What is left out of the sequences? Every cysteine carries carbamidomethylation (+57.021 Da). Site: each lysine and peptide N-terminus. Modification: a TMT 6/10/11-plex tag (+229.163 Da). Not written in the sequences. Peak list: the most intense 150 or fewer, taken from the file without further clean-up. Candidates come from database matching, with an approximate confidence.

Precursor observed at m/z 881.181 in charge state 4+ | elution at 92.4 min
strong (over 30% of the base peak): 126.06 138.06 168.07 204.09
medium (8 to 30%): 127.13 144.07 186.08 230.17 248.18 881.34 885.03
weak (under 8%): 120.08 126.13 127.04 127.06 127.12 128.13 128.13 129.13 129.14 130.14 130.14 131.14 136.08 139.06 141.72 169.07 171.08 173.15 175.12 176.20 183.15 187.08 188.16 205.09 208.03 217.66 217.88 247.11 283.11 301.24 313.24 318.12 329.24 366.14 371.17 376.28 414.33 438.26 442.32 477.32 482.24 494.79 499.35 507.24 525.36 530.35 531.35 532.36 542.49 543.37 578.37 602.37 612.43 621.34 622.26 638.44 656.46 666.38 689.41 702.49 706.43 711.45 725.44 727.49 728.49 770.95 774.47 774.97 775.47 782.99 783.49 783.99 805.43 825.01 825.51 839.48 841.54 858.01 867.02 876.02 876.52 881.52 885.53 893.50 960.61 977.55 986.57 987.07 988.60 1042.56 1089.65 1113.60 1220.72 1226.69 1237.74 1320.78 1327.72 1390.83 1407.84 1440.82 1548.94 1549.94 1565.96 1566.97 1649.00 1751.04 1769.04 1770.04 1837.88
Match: VLTLANFTTK plus an N-glycan near 1956 Da; its composition is open
Posterior probability: 0.90
Labelled peaks:
* 376.28 = y1 +K
* 477.32 = y2 +T
* 578.37 = y3 +T
* 725.44 = y4 +F
* 839.48 = y5 +N
* 329.24 = b1 +V
* 442.32 = b2 +L
* 543.37 = b3 +T
* 656.46 = b4 +L
* 727.49 = b5 +A
* 841.54 = b6 +N
* 988.60 = b7 +F
* 1220.72 = y9-NH3
* 638.44 = b4-H2O
* 301.24 = a1
* 960.61 = a7
* 138.06 = HexNAc fragment
* 144.07 = HexNAc fragment
* 168.07 = HexNAc-2H2O
* 186.08 = HexNAc-H2O
* 204.09 = HexNAc
* 366.14 = HexHexNAc
* 783.49 = Y0++
* 885.03 = Y1++
* 986.57 = Y2++
* 1565.96 = Y0
* 1769.04 = Y1
* 120.08 = F immonium
* 230.17 = intact tag
* 126.13 = tag reporter
* 127.12 = tag reporter
* 127.13 = tag reporter
* 128.13 = tag reporter
* 128.13 = tag reporter
* 129.13 = tag reporter
* 129.14 = tag reporter
* 130.14 = tag reporter
* 130.14 = tag reporter
* 131.14 = tag reporter
* 139.06 = HexNAc fragment isotope
* 169.07 = HexNAc-2H2O isotope
* 187.08 = HexNAc-H2O isotope
* 205.09 = HexNAc isotope
* 728.49 = b5 isotope
* 783.99 = Y0++ isotope
* 885.53 = Y1++ isotope
* 987.07 = Y2++ isotope
* 1566.97 = Y0 isotope
* 1770.04 = Y1 isotope

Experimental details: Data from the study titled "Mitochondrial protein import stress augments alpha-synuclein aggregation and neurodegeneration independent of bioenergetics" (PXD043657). The material is from Mus musculus. Recorded for this sample: material: spinal cord, Triton X-100 insoluble fraction; extract: 0.5% Triton X-100 insoluble fraction. Protease: trypsin. Recorded on Orbitrap Fusion Lumos.